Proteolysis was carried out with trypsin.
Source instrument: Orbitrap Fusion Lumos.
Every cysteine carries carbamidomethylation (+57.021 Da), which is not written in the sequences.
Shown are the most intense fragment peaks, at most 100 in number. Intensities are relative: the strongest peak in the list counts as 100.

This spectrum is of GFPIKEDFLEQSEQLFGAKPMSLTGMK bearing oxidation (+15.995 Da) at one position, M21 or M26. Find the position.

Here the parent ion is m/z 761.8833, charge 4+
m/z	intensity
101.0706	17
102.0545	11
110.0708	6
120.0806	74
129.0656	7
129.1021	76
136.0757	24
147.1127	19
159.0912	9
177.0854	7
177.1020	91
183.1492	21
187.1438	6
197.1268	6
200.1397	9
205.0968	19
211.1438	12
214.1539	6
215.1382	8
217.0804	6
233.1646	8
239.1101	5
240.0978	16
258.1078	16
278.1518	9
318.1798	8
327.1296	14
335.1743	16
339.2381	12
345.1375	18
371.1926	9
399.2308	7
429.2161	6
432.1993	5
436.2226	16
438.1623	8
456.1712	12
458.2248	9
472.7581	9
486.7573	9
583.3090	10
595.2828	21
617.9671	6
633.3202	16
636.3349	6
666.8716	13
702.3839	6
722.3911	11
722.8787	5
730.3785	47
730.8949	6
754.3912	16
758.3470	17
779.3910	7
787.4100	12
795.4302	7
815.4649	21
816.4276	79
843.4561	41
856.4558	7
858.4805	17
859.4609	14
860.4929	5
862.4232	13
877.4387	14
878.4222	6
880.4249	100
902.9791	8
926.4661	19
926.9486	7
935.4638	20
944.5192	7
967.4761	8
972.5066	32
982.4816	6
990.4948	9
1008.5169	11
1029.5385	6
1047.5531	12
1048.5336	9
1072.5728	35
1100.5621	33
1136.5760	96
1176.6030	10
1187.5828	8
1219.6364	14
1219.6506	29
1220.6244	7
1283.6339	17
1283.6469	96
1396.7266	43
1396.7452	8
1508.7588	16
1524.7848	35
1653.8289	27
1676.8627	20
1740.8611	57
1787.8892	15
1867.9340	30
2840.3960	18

The peptide is GFPIKEDFLEQSEQLFGAKPM[Oxidation]SLTGMK, with the modification on M21. With the modification on M21 there is a fit to y_2 at 278.1518, y_3 at 335.1743 and y_4 at 436.2226; with it on M26 there is not.

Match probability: 0.99
Fragment annotation:
147.1127	y_1
278.1518	y_2
335.1743	y_3
436.2226	y_4
636.3349	y_6
880.4249	y_8
1008.5169	y_9
1136.5760	y_11
1283.6469	y_12
1396.7266	y_13
1524.7848	y_14
1653.8289	y_15
1740.8611	y_16
877.4387	y_23^3
2840.3960	y_25
205.0968	b_2
1047.5531	b_9
1176.6030	b_10
129.1021	y_1-H2O
816.4276	y_8-CH4SO
862.4232	y_8-H2O
432.1993	y_8-NH3^2
944.5192	y_9-CH4SO
990.4948	y_9-H2O
1072.5728	y_11-CH4SO
1219.6506	y_12-CH4SO
633.3202	y_12-H2O^2
754.3912	y_14-NH3^2
1676.8627	y_16-CH4SO
1029.5385	b_9-H2O
177.1020	a_2
129.0656	int. GA
183.1492	int. PI-CO
187.1438	int. LT-CO
197.1268	int. LT-H2O
200.1397	int. AK
211.1438	int. PI
215.1382	int. LT
217.0804	int. SE
240.0978	int. EQ-H2O
258.1078	int. EQ
318.1798	int. LFG
327.1296	int. EQS-H2O
339.2381	int. PIK
345.1375	int. EQS
371.1926	int. LEQ
458.2248	int. LEQS
583.3090	int. PIKED
730.3785	int. PIKEDF
101.0706	Q immonium
102.0545	E immonium
120.0806	F immonium